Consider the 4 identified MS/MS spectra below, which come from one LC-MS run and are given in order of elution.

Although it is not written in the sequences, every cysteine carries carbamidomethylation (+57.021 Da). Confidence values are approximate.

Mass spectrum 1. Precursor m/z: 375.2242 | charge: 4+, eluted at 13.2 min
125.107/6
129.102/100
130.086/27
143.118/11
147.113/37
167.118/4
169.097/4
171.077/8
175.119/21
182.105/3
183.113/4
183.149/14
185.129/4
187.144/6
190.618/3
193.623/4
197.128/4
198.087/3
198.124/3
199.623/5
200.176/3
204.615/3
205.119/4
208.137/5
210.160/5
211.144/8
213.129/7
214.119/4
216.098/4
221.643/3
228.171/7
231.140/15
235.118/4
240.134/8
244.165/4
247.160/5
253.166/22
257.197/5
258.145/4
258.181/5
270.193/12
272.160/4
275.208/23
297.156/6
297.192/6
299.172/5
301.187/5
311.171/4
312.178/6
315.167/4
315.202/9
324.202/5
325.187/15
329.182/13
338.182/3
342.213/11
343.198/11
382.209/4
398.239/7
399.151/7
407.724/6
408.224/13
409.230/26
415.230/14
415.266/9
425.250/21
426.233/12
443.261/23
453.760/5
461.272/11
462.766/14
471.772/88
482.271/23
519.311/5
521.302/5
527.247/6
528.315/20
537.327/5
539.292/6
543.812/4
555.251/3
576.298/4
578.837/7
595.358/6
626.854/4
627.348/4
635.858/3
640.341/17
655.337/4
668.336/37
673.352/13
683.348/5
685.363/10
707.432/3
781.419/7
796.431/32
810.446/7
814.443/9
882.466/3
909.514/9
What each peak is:
129.102	y1-18
130.086	y1-17
147.113	y1
193.623	y3-18^2
200.176	a2
210.160	b2-18
211.144	b2-17
213.129	b4-18^2
228.171	b2
231.140	y4^2
257.197	y2-18
258.181	y2-17
275.208	y2
297.156	VNT-18 internal
311.171	NTL-18 internal
315.167	VNT internal
324.202	b3-18
325.187	b3-17
329.182	NTL internal
342.213	b3
343.198	y12^4
399.151	PDGE internal
415.230	y7^2
415.266	a4
425.250	b4-18
426.233	b4-17
443.261	b4
461.272	y4
462.766	y8-18^2
471.772	y8^2
482.271	IRPD internal
519.311	b9^2
527.247	PDGEK internal
528.315	y9^2
576.298	y5
578.837	y10^2
626.854	y11-18^2
627.348	y11-17^2
635.858	y11^2
655.337	y6-18
673.352	y6
Putative IDs: {"KVNTLIRPDGEKK": "99%"}

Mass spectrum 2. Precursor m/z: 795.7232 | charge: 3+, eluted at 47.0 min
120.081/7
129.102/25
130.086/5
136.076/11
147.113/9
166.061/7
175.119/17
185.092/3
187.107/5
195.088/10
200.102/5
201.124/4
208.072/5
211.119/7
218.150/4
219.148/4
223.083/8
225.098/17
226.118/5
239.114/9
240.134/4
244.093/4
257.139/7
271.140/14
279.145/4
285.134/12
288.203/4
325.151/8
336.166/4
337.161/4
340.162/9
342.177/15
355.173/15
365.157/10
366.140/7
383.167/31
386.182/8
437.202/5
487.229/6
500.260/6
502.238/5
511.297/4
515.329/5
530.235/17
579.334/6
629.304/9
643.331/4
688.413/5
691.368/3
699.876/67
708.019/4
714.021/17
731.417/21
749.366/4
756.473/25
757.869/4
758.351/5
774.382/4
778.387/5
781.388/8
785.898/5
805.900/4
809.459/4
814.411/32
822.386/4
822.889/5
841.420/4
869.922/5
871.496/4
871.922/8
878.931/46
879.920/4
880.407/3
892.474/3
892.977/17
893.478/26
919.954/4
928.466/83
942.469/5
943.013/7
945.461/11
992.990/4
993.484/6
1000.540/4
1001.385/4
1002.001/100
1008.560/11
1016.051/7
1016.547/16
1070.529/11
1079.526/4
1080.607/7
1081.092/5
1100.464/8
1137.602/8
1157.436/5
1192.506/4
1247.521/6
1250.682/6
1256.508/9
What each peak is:
120.081	imm(F)
211.119	TH-28 internal
239.114	TH internal
244.093	DQ internal
257.139	HF-28 internal
285.134	HF internal
355.173	a3
365.157	b3-18
383.167	b3
386.182	THF internal
502.238	a4
515.329	y4
530.235	b4
629.304	b5
691.368	y12-17^2
699.876	y12^2
714.021	y19^3
756.473	y6
758.351	b6
785.898	y14^2
805.900	y15-17^2
814.411	y15^2
869.922	y16-18^2
871.496	y7
878.931	y16^2
919.954	y17-17^2
928.466	y17^2
992.990	y18-18^2
993.484	y18-17^2
1000.540	y8
1002.001	y18^2
1070.529	y19^2
Putative IDs: {"[Carbamyl]-TTHFVEGGDAGNREDQINRLI": "99%"}

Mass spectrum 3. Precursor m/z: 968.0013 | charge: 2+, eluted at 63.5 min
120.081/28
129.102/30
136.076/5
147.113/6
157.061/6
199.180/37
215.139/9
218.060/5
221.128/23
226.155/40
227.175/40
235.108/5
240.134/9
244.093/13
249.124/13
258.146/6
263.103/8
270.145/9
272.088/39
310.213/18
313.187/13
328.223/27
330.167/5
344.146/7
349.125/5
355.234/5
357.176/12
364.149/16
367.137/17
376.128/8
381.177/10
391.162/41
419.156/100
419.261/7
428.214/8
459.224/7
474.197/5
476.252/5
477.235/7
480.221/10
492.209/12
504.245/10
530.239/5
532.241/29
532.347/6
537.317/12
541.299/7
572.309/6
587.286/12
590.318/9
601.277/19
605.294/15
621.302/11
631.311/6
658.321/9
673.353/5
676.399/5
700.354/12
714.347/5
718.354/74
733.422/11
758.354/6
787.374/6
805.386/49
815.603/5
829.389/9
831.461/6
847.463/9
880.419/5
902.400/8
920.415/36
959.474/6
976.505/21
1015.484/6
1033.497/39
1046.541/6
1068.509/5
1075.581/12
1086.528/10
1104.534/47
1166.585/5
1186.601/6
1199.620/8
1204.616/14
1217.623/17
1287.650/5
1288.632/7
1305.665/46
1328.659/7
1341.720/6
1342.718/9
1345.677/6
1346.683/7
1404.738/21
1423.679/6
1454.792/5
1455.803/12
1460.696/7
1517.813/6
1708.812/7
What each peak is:
120.081	imm(F)
199.180	a2
227.175	b2
258.146	y3-18
310.213	b3-18
313.187	QLA internal
328.223	b3
357.176	DQL internal
364.149	TFD internal
376.128	GCGT internal
391.162	FDQ internal
428.214	DQLA internal
477.235	LTFD internal
492.209	TFDQ internal
504.245	FDQL internal
572.309	b5-18
590.318	b5
601.277	PKGCGT internal
621.302	y6
718.354	y7
787.374	y8-18
805.386	y8
831.461	b7
902.400	y9-18
920.415	y9
1015.484	y10-18
1033.497	y10
1086.528	y11-18
1104.534	y11
1199.620	b11-18
1328.659	y13-17
1345.677	y13
1346.683	y13 M+1
1460.696	y14
1708.812	y16
Putative IDs: {"ILTFDQLALDSPKGCGTV": "99%"}

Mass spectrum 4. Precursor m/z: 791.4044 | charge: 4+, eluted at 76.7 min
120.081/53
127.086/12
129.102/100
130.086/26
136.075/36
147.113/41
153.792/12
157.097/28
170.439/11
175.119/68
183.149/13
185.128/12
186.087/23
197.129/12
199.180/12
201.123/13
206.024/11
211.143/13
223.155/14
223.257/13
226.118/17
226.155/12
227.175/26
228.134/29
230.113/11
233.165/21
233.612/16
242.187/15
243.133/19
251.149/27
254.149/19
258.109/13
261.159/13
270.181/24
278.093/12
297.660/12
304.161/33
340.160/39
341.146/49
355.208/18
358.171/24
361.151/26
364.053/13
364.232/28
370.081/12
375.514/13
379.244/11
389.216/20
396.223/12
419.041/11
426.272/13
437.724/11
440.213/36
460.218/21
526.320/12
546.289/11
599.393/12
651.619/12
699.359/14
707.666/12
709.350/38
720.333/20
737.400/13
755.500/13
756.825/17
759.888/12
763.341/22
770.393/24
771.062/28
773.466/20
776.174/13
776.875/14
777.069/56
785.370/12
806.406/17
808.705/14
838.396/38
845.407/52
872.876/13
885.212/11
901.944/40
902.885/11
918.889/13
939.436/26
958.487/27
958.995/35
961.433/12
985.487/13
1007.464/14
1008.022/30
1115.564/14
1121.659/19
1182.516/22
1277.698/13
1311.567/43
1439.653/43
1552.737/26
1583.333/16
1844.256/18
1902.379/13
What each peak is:
136.075	imm(Y)
175.119	y1
304.161	y2
364.232	ILH internal
379.244	HLK internal
460.218	b9^2
546.289	y4
709.350	y5
720.333	y11^2
737.400	b14^2
776.875	y12^2
838.396	y6
845.407	y13^2
901.944	y14^2
939.436	y7
958.487	y15^2
958.995	y15^2 M+1
1008.022	y16^2
1182.516	y9
1311.567	y10
1439.653	y11
1552.737	y12
Putative IDs: {"DHGEPIGRGTKVILHLKEDQTEYLEER": "90%"}

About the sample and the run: This one is from Homo sapiens. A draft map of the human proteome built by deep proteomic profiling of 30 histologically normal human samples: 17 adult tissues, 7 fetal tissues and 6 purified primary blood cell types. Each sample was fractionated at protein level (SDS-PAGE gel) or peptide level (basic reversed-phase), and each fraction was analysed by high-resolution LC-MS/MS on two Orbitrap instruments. Sample details: clinical group: histologically normal; time: adult; material: natural killer cells; extract: basic reversed-phase peptide fractionation; method: basic reversed-phase fractionation, LTQ Orbitrap Elite; fraction: 27. Peptide fragmentation: HCD.